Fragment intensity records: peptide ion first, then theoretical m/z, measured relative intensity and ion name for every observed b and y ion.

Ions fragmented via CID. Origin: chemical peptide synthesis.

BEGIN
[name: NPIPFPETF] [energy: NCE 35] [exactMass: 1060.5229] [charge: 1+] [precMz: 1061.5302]
#ProductMz, Abund, annotation
325.187, 2, b_3
493.229, 38, y_4
569.308, 8, b_5
640.298, 4, y_5
737.350, 100, y_6
795.404, 2, b_7
850.435, 18, y_7
896.451, 5, b_8
947.487, 6, y_8
END

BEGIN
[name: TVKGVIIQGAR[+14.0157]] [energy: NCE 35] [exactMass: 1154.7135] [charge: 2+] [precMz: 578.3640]
#ProductMz, Abund, annotation
189.135, 2, y_1
201.123, 2, b_2
317.193, 5, y_3
329.218, 2, b_3
386.240, 4, b_4
445.252, 8, y_4
478.306, 100, y_9^2
484.300, 1, b_10^2
485.308, 17, b_5
527.840, 4, y_10^2
558.336, 20, y_5
598.392, 8, b_6
671.420, 36, y_6
711.476, 5, b_7
770.488, 9, y_7
827.510, 57, y_8
839.535, 4, b_8
896.556, 2, b_9
955.605, 11, y_9
967.594, 2, b_10
END

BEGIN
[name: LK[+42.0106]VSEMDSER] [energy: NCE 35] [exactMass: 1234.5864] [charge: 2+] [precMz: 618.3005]
#ProductMz, Abund, annotation
284.197, 48, b_2
304.162, 1, y_2
383.265, 31, b_3
391.194, 7, y_3
470.297, 3, b_4
506.221, 6, y_4
561.758, 10, y_9^2
599.340, 5, b_5
637.261, 13, y_5
730.380, 3, b_6
766.304, 8, y_6
845.407, 5, b_7
853.336, 72, y_7
952.404, 100, y_8
1061.482, 2, b_9
END

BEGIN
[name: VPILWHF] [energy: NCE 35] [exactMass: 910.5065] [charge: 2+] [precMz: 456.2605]
#ProductMz, Abund, annotation
166.086, 3, y_1
197.128, 5, b_2
303.145, 2, y_2
310.213, 4, b_3
358.200, 5, y_5^2
373.721, 8, b_6^2
406.726, 100, y_6^2
423.297, 3, b_4
489.224, 8, y_3
602.309, 12, y_4
715.393, 18, y_5
746.435, 4, b_6
812.445, 6, y_6
END

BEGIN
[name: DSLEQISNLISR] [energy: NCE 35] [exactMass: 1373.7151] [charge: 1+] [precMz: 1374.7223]
#ProductMz, Abund, annotation
686.336, 1, b_6
689.394, 1, y_6
802.478, 1, y_7
930.537, 18, y_8
1000.495, 5, b_9
1059.579, 1, y_9
1172.663, 2, y_10
1259.695, 100, y_11
END

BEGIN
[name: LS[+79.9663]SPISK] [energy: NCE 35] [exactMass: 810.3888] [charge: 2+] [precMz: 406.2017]
#ProductMz, Abund, annotation
147.113, 10, y_1
222.644, 8, y_4^2
234.145, 35, y_2
266.160, 2, y_5^2
281.090, 41, b_2
347.229, 5, y_3
368.122, 2, b_3
444.282, 34, y_4
465.174, 1, b_4
531.314, 100, y_5
578.259, 5, b_5
665.291, 3, b_6
698.312, 48, y_6
END

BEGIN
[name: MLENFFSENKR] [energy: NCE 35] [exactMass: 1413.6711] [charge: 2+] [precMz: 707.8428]
#ProductMz, Abund, annotation
245.132, 9, b_2
303.214, 6, y_2
317.169, 2, y_5^2
374.174, 13, b_3
390.704, 2, y_6^2
417.257, 17, y_3
464.238, 4, y_7^2
488.217, 6, b_4
521.259, 66, y_8^2
546.299, 17, y_4
585.781, 68, y_9^2
620.787, 19, b_10^2
633.331, 85, y_5
635.286, 28, b_5
642.323, 34, y_10^2
780.400, 100, y_6
782.354, 6, b_6
869.386, 4, b_7
927.468, 49, y_7
998.429, 4, b_8
1041.511, 45, y_8
1112.472, 2, b_9
1170.554, 30, y_9
1240.567, 9, b_10
1283.638, 2, y_10
END

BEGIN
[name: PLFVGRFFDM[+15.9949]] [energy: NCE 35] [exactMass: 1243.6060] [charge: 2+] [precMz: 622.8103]
#ProductMz, Abund, annotation
211.144, 23, b_2
281.080, 9, y_2
358.213, 34, b_3
366.163, 1, y_5^2
409.240, 2, b_7^2
428.149, 9, y_3
444.208, 2, y_7^2
457.281, 18, b_4
482.774, 3, b_8^2
514.302, 6, b_5
517.742, 13, y_8^2
540.287, 31, b_9^2
574.284, 10, y_9^2
575.217, 14, y_4
670.404, 12, b_6
731.318, 10, y_5
788.340, 75, y_6
817.472, 13, b_7
887.408, 56, y_7
964.540, 26, b_8
1034.476, 100, y_8
1079.567, 19, b_9
1147.560, 8, y_9
END

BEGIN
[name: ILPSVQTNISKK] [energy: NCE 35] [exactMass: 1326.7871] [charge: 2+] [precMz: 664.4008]
#ProductMz, Abund, annotation
551.317, 100, y_10^2
607.859, 4, y_11^2
690.414, 1, y_6
818.473, 3, y_7
917.541, 1, y_8
1004.573, 1, y_9
1101.626, 12, y_10
END

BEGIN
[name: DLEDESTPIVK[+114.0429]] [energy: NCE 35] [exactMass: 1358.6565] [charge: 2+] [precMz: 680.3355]
#ProductMz, Abund, annotation
229.118, 5, b_2
261.156, 68, y_1
358.161, 6, b_3
360.224, 92, y_2
473.188, 7, b_4
566.280, 9, y_9^2
570.361, 100, y_4
602.230, 15, b_5
622.822, 6, y_10^2
671.409, 30, y_5
689.262, 4, b_6
758.441, 19, y_6
790.310, 35, b_7
887.483, 8, y_7
1000.447, 54, b_9
1002.510, 17, y_8
1099.515, 62, b_10
1131.553, 10, y_9
END

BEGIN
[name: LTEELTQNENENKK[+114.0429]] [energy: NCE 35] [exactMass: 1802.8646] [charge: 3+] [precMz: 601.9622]
#ProductMz, Abund, annotation
215.139, 5, b_2
261.156, 3, y_1
344.182, 1, b_3
373.693, 2, y_5^2
389.251, 1, y_2
438.215, 2, y_6^2
473.224, 6, b_4
495.236, 6, y_7^2
503.294, 6, y_3
559.265, 7, y_8^2
586.308, 6, b_5
609.789, 11, y_9^2
632.336, 4, y_4
666.331, 14, y_10^2
687.356, 2, b_6
730.852, 18, y_11^2
746.379, 9, y_5
795.374, 100, y_12^2
815.415, 2, b_7
845.898, 27, y_13^2
875.422, 1, y_6
989.465, 2, y_7
END